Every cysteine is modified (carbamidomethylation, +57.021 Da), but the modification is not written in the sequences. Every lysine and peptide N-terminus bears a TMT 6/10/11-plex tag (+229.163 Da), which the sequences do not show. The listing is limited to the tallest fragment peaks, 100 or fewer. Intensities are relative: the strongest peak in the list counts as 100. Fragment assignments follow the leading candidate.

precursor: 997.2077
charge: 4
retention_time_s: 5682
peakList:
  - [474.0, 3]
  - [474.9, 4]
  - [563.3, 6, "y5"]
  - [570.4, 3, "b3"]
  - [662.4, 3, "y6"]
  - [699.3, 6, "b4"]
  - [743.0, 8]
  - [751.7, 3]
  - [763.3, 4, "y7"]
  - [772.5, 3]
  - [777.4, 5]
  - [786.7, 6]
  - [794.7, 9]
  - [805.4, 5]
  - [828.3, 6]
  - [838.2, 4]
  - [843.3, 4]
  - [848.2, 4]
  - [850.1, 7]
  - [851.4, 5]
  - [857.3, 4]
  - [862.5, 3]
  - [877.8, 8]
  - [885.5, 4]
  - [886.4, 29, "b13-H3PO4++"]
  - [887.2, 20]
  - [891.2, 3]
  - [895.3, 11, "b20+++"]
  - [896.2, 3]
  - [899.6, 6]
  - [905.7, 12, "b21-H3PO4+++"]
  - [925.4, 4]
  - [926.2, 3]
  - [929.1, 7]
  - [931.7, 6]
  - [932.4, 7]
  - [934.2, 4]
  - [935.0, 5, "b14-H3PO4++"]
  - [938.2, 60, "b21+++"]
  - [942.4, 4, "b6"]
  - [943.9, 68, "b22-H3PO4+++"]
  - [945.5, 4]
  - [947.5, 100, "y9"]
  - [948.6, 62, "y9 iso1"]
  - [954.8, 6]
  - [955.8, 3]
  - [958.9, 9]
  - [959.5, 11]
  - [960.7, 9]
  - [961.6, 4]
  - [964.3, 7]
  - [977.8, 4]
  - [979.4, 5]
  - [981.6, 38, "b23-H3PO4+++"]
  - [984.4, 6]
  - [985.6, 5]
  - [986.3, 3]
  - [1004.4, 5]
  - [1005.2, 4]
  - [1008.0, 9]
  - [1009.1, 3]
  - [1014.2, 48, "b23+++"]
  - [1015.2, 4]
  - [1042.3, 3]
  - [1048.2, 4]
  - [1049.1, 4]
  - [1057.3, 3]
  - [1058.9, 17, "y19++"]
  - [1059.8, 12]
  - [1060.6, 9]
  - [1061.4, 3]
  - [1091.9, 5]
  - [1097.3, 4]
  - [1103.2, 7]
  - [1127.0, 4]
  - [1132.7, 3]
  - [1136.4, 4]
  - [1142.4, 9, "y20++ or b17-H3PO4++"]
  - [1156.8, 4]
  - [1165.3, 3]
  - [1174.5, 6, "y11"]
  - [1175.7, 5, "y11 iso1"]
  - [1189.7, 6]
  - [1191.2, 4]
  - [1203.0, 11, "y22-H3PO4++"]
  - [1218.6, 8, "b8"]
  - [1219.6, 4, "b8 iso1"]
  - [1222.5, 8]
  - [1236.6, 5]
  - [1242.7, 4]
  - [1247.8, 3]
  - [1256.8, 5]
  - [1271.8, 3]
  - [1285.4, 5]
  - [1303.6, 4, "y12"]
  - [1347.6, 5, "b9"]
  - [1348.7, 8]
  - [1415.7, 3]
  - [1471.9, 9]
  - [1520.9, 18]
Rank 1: NLLEENFEEHSMS(+79.97)PEREMGNENIPSTVSTISR (confidence 0.80); else NLLEENFEEHS(+79.97)MSPEREMGNENIPSTVSTISR (confidence 0.20)
Positional isomers that this scan does not fully resolve.
Organism: Homo sapiens | Measured neutral mass: 3984.802 Da

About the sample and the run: Taxonomy: Homo sapiens. Experimental condition: strain: HEK293T; material: cells; extract: phosphopeptide enrichment (Fe-NTA); fraction: 4. Digestion was done with trypsin. MS2 spectra: CID, acquired on Orbitrap Fusion Lumos. Fragments were measured at unit resolution, so match them within 0.5 m/z.